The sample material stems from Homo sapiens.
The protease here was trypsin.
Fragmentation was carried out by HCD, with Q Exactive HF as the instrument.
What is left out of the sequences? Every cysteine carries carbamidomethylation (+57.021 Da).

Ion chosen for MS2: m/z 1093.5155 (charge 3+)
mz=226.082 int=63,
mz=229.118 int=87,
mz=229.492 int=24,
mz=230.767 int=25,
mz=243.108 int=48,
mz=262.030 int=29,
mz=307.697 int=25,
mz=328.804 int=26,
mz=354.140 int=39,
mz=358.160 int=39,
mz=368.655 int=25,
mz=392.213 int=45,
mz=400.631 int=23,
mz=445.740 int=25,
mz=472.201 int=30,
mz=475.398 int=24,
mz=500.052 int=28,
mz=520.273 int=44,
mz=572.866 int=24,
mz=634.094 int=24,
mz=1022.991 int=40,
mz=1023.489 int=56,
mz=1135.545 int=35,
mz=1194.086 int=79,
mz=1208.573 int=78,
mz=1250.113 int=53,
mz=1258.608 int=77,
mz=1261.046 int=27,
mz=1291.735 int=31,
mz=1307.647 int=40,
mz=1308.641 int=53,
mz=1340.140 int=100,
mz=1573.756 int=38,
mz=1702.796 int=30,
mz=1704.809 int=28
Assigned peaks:
  229.118 b2+
  243.108 int NQ
  358.160 b3+
  392.213 y4+
  472.201 b4+
  520.273 y5+
  1022.991 y19++
  1023.489 y19++ isotope
  1194.086 y22++
  1208.573 y12+
  1258.608 y23++
  1307.647 y13+
  1308.641 y13+ isotope
  1340.140 y24++
  1573.756 y15+
  1702.796 y16+
Proposed peptide: DIENQYETQITQIEHEVSSSGQE(+14.02)VQSSAK
How sure: medium
Precursor neutral mass: 3277.525 Da